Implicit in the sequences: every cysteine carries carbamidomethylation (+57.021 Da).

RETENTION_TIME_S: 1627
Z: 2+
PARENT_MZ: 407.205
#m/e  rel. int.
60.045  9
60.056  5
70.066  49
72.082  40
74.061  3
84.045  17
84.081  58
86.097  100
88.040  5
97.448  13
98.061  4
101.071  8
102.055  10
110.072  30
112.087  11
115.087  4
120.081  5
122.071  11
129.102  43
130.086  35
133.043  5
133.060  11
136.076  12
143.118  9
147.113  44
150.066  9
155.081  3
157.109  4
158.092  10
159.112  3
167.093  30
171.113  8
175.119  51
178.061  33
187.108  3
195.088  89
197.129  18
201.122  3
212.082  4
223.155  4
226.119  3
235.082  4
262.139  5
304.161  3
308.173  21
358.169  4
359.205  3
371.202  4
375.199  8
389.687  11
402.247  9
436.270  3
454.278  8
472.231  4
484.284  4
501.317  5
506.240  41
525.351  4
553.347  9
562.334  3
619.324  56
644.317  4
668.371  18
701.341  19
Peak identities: L/I immonium at 86.097 | b2 at 195.088 | y5 at 619.324 | y1 at 175.119 | y4 at 506.240 | H immonium at 110.072 | a2 at 167.093 | b3 at 308.173 | E-H2O immonium at 84.045 | R-NH3 immonium at 112.087 | E immonium at 102.055 | y1-NH3 at 158.092 | y3 at 375.199 | y3-NH3 at 358.169 | y1-H2O at 157.109 | y2 at 304.161
Plausible peptides:
1) GHLMAER (secure)
PTMs: none; Elemental formula: C33H56N12O10S; Theoretical neutral mass: 812.3963 Da; Explained intensity: 45%; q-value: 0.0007

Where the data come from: The analysed material came from Mus musculus. The proteins were cleaved with trypsin. Precursors were fragmented using HCD; instrument: Q Exactive Plus.